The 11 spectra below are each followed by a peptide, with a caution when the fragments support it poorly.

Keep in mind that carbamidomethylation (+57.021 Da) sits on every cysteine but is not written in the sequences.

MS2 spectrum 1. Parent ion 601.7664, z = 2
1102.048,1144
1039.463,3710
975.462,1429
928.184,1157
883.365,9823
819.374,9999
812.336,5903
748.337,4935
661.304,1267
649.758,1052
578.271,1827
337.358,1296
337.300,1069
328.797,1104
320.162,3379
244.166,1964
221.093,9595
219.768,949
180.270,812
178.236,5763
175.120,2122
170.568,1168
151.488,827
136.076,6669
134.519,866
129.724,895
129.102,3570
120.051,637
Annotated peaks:
| m/z | ion |
|---|---|
| 175.12 | y1 |
| 1039.46 | y9 |
| 221.09 | b2 |
| 320.16 | b3 |
| 136.08 | imm. Y |
Peptide: YGVSWTCSSR
Reliability: likely

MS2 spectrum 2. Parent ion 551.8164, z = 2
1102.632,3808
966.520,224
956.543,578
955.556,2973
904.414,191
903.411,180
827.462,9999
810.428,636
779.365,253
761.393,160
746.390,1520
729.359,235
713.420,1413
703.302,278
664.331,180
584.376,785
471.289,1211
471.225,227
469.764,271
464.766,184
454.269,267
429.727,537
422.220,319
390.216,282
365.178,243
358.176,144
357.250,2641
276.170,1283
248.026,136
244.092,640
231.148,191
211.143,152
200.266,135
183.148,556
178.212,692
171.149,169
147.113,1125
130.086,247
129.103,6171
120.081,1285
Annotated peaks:
| m/z | ion |
|---|---|
| 147.11 | y1 |
| 357.25 | y3 |
| 471.29 | y4 |
| 584.38 | y5 |
| 713.42 | y6 |
| 827.46 | y7 |
| 955.56 | y8 |
| 276.17 | b2 |
| 390.22 | b3 |
| 746.39 | b6 |
| 422.22 | b7(2+) |
| 129.10 | y1-H2O |
| 130.09 | y1-NH3 |
| 454.27 | y4-NH3 |
| 810.43 | y7-NH3 |
| 729.36 | b6-NH3 |
| 365.18 | b6-NH3(2+) |
| 469.76 | b8-H2O(2+) |
| 1102.63 | prec |
| 183.15 | internal-PI-CO |
| 211.14 | internal-PI |
| 244.09 | internal-NE |
| 120.08 | imm. F |
Peptide: FKNEINPIK
Reliability: near certain
Modified residues: none | Monoisotopic mass: 1101.6182 Da | Protein: NFX1-type zinc finger-containing protein 1-like (LOC113498514, A0A7E5W1E6) | Protein's organism: Trichoplusia ni | Order taken from the database: none

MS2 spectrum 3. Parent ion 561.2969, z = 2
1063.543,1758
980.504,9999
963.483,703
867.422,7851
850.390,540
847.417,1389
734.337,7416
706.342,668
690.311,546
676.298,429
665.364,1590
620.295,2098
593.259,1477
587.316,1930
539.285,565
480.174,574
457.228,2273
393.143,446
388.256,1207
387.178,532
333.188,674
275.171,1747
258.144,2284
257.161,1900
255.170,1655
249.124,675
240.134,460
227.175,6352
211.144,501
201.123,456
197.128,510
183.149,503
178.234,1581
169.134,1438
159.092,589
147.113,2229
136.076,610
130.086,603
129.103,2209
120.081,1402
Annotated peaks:
| m/z | ion |
|---|---|
| 147.11 | y1 |
| 275.17 | y3 |
| 388.26 | y4 |
| 665.36 | y6 |
| 333.19 | y6(2+) |
| 457.23 | b4 |
| 620.30 | b5 |
| 734.34 | b6 |
| 847.42 | b7 |
| 129.10 | y1-H2O |
| 130.09 | y1-NH3 |
| 201.12 | y2-NH3 |
| 257.16 | y3-H2O |
| 258.14 | y3-NH3 |
| 706.34 | a6 |
| 136.08 | imm. Y |
Peptide: DEVIYNIGAK
Reliability: toss-up

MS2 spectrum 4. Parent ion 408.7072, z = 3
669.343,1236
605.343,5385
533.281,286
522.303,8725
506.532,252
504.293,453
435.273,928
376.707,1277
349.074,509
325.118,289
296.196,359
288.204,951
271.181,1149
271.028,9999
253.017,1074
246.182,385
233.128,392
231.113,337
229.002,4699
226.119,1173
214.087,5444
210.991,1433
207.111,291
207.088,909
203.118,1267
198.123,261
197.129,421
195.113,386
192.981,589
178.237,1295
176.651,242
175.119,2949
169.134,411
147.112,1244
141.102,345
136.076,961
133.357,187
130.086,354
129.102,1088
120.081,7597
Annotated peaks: nothing assigned
Peptide: unknown

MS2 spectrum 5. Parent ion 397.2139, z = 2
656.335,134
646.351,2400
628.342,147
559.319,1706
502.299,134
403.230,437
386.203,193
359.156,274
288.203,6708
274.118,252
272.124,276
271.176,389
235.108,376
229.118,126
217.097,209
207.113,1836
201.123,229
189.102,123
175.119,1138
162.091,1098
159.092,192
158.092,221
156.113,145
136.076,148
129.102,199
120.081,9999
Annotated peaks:
| m/z | ion |
|---|---|
| 175.12 | y1 |
| 288.20 | y2 |
| 403.23 | y3 |
| 502.30 | y4 |
| 559.32 | y5 |
| 646.35 | y6 |
| 235.11 | b2 |
| 158.09 | y1-NH3 |
| 271.18 | y2-NH3 |
| 386.20 | y3-NH3 |
| 628.34 | y6-H2O |
| 217.10 | b2-H2O |
| 274.12 | b3-H2O |
| 207.11 | a2 |
| 201.12 | internal-DI-CO |
| 229.12 | internal-DI |
| 272.12 | internal-GVD |
| 359.16 | internal-SGVD |
| 120.08 | imm. F |
Peptide: FSGVDIR
Reliability: near certain
Modified residues: none | Monoisotopic mass: 792.4130 Da | Order taken from the database: none

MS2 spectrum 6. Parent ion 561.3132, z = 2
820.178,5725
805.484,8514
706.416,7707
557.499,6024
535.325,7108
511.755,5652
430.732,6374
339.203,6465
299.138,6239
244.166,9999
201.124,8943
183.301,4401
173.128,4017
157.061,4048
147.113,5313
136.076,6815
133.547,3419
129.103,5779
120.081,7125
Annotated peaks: nothing assigned
Peptide: unknown

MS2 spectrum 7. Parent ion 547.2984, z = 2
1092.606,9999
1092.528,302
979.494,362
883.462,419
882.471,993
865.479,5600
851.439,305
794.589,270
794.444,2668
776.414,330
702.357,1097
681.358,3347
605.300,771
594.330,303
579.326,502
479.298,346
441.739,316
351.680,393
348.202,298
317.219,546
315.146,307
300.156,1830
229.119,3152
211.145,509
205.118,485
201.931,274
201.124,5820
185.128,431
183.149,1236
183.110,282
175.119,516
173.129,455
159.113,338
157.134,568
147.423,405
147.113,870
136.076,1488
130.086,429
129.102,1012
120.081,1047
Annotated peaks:
| m/z | ion |
|---|---|
| 147.11 | y1 |
| 479.30 | y4 |
| 594.33 | y5 |
| 681.36 | y6 |
| 794.44 | y7 |
| 865.48 | y8 |
| 229.12 | b2 |
| 300.16 | b3 |
| 129.10 | y1-H2O |
| 130.09 | y1-NH3 |
| 201.12 | a2 |
| 157.13 | internal-IA-CO |
| 185.13 | internal-IA |
| 120.08 | imm. F |
Peptide: DIALSDFKGK
Reliability: very likely
Modified residues: none | Monoisotopic mass: 1092.5815 Da | Protein: thioredoxin-dependent peroxiredoxin (LOC113493007, A0A7E5VE60) | Protein's organism: Trichoplusia ni | Order taken from the database: D1-I2, F7-G9

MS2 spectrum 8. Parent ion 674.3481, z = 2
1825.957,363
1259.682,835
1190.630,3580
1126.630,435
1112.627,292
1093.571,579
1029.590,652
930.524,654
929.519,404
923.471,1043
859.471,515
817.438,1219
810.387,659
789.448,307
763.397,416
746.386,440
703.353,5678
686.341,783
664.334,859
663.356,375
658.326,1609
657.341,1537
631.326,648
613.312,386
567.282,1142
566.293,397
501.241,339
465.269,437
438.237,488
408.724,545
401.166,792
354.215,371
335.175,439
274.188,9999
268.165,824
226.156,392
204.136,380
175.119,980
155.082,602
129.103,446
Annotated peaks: nothing assigned
Peptide: none found

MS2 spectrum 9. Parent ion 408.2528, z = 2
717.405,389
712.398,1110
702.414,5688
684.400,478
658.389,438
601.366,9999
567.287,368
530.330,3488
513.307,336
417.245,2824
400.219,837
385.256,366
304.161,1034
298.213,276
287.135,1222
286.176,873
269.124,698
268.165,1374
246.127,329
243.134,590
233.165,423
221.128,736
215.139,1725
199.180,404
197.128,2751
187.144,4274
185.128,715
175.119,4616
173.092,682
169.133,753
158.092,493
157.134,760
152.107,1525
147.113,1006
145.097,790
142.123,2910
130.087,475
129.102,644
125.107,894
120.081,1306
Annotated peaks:
| m/z | ion |
|---|---|
| 175.12 | y1 |
| 304.16 | y2 |
| 417.25 | y3 |
| 530.33 | y4 |
| 601.37 | y5 |
| 702.41 | y6 |
| 215.14 | b2 |
| 286.18 | b3 |
| 158.09 | y1-NH3 |
| 287.14 | y2-NH3 |
| 400.22 | y3-NH3 |
| 513.31 | y4-NH3 |
| 684.40 | y6-H2O |
| 197.13 | b2-H2O |
| 268.17 | b3-H2O |
| 187.14 | a2 |
| 145.10 | internal-TA-CO |
| 157.13 | internal-AL-CO |
| 173.09 | internal-TA |
| 185.13 | internal-AL |
| 243.13 | internal-IE |
| 298.21 | internal-ALI |
Peptide: LTALIER
Reliability: very likely
Modified residues: none | Monoisotopic mass: 814.4913 Da | Order taken from the database: none

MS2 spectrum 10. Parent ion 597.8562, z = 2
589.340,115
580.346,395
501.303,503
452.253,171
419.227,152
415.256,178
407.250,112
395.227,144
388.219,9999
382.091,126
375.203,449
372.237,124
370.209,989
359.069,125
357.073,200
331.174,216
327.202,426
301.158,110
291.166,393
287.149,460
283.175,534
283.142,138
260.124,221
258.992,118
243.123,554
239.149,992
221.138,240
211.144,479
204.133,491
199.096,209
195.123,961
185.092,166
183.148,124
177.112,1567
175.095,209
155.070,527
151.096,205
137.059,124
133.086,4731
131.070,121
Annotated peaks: nothing assigned
Peptide: no peptide assigned

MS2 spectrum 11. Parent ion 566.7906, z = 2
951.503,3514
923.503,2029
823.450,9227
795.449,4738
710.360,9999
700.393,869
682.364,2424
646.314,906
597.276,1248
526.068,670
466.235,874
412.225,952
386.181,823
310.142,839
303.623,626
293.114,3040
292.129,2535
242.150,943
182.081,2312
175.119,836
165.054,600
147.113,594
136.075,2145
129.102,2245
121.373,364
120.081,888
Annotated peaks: nothing assigned
Peptide: no reliable match

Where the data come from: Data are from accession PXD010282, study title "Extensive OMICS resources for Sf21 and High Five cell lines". Species in the dataset: Spodoptera frugiperda and Trichoplusia ni. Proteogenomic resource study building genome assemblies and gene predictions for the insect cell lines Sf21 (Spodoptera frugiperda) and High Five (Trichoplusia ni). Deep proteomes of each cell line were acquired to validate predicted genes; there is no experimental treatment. Enzyme: trypsin. Multiply charged fragments may be listed at their singly charged m/z, since the data were charge-deconvoluted.